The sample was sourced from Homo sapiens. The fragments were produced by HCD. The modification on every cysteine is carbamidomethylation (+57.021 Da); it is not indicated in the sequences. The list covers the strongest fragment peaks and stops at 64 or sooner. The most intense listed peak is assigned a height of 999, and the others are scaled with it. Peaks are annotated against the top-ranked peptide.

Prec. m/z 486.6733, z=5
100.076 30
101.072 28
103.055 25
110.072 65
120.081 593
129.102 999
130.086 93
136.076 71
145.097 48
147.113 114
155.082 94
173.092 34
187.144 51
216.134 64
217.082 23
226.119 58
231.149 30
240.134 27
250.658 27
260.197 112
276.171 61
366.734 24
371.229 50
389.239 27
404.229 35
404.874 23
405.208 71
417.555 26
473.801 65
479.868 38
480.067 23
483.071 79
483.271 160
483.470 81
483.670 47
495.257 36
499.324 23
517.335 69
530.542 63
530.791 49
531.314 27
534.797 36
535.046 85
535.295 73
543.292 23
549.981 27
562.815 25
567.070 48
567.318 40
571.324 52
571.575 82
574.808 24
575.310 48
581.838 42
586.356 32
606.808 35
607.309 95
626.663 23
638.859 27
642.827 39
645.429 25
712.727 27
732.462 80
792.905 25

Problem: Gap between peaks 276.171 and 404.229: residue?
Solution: They sit 128.058 apart, and that matches glutamine (Q) (residue mass 128.059).

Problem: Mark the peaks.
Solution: 147.113: y1; 260.197: y2; 389.239: y3; 517.335: y4; 645.429: y5; 732.462: y6; 366.734: y6^2; 473.801: y8^2; 531.314: y9^2; 581.838: y10^2; 638.859: y11^2; 549.981: y14^3; 276.171: b2; 404.229: b3; 495.257: b12^3; 792.905: b13^2; 129.102: y1-18; 130.086: y1-17; 371.229: y3-18; 499.324: y4-18; 250.658: y4-17^2; 483.071: precursor-18^5; 483.271: precursor-17^5; 216.134: SK internal; 217.082: TD internal; 101.072: imm Q; 120.081: imm F; 136.076: imm Y; 483.470: precursor-17^5 M+1; 483.670: precursor-17^5 M+2

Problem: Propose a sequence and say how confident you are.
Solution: FKQYSKKDKNTDTLSKKELK [99%]

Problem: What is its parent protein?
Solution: Filaggrin (FLG, P20930), residues 15 to 34.

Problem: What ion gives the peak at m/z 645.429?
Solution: The peak at m/z 645.429 belongs to y5, i.e. the last 5 residues (KKELK), charge 1+.

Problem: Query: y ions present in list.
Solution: y1, y2, y3, y4, y5, y6, y8, y9, y10, y11 and y14.

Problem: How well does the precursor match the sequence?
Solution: The theoretical m/z is 486.6738, which gives an error of -1.0 ppm.